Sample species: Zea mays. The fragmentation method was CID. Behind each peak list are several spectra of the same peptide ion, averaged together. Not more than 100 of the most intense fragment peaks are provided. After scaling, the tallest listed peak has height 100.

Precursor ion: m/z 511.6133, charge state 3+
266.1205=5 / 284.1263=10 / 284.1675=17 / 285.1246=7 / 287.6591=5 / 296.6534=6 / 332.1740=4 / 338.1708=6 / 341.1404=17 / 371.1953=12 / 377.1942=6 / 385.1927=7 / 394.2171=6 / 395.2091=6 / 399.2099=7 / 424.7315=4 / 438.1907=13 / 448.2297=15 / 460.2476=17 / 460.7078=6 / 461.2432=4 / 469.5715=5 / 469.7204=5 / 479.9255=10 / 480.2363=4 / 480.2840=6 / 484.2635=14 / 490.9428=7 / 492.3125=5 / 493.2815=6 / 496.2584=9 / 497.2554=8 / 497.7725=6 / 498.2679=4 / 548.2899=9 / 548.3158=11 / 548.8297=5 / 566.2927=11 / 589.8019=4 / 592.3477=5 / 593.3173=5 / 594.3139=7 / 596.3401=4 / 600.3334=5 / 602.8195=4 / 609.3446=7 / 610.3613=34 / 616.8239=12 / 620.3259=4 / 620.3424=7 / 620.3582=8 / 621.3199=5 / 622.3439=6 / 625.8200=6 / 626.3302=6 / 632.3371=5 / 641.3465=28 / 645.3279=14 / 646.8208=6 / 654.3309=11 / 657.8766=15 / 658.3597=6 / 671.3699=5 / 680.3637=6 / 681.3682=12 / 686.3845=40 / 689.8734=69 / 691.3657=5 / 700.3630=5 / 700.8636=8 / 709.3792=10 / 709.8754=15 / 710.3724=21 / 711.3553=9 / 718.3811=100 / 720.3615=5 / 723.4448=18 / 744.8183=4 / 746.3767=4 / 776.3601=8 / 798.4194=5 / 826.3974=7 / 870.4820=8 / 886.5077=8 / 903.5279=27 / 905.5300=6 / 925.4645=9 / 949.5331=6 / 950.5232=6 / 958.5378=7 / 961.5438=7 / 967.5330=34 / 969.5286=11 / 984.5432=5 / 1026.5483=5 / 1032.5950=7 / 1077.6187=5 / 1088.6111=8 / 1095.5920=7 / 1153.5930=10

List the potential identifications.
PGPGEKPM(ox)IVVQHK
Confidence in the match: 0.99

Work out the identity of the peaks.
284.1675	y2
610.3613	y5
723.4448	y6
870.4820	y7
967.5330	y8
484.2635	y8++
548.3158	y9++
641.3465	y11++
689.8734	y12++
460.2476	y12+++
718.3811	y13++
438.1907	b5
566.2927	b6
332.1740	b7++
394.2171	y3-H2O
493.2815	y4-H2O
903.5279	y8-CH4SO
609.3446	y11-CH4SO++
632.3371	y11-H2O++
657.8766	y12-CH4SO++
681.3682	y12-NH3++
686.3845	y13-CH4SO++
709.3792	y13-H2O++
709.8754	y13-NH3++
645.3279	b7-H2O
746.3767	b8-CH4SO
958.5378	b10-CH4SO
616.8239	b12-NH3++
266.1205	int(QH)
284.1263	int(PGE)
341.1404	int(GPGE)
710.3724	y13-NH3++ 13C